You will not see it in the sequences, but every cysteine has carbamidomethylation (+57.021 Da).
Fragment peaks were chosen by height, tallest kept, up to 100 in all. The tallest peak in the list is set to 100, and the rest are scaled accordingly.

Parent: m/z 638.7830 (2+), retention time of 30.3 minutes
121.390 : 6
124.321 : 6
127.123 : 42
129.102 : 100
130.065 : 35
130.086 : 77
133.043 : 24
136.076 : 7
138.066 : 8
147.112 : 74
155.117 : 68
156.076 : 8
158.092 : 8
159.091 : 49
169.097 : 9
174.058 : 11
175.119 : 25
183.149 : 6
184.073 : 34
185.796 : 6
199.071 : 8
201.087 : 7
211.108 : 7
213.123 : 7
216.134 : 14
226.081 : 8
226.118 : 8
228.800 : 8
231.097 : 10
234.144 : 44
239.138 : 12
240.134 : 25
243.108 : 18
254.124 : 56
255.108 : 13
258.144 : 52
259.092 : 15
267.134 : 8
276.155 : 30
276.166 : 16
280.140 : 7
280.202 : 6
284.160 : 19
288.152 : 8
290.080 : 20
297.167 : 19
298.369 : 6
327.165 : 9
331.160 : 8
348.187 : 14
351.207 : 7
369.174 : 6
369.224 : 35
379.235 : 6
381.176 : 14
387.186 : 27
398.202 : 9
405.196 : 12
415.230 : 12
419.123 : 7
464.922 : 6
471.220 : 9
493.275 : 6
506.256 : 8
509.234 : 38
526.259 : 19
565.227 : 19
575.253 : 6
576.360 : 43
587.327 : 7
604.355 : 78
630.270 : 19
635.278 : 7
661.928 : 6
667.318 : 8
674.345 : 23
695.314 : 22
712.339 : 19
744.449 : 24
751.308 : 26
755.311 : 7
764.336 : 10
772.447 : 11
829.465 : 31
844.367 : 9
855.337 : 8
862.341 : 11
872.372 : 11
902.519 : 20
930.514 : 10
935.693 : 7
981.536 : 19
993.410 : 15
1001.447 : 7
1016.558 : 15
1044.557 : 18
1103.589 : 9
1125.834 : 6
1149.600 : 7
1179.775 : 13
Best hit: [+26.0157]-KENQWCEEK (confidence 85%)
Modifications: an acetaldehyde adduct on the N-terminus
Theoretical neutral mass: 1275.5554 Da
Precursor error: -3.1 ppm
Share of listed intensity explained: 44%
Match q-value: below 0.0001
Observed mass: 1275.551 Da
Labelled peaks: 127.123 is a1 | 129.102 is y1-H2O | 130.086 is y1-NH3 | 133.043 is immonium C(cam) | 147.112 is y1 | 155.117 is b1 | 159.091 is immonium W | 258.144 is y2-H2O | 267.134 is b2-NH3 | 276.155 is y2 | 284.160 is b2 | 381.176 is b3-NH3 | 387.186 is y3-H2O | 398.202 is b3 | 405.196 is y3 | 419.123 is internal CEE | 509.234 is b4-NH3 | 526.259 is b4 | 565.227 is y4 | 630.270 is p-NH3²⁺ | 695.314 is b5-NH3 | 712.339 is b5 | 751.308 is y5 | 855.337 is b6-NH3 | 862.341 is y6-NH3 | 872.372 is b6 | 993.410 is y7

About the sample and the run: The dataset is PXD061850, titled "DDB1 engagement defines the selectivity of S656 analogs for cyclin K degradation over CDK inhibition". Organism: Homo sapiens. Recorded for this sample: strain: OCI-AML5; material: cells. The protein sample was treated with trypsin for digestion. Fragmentation was carried out by HCD, with Q Exactive HF as the instrument.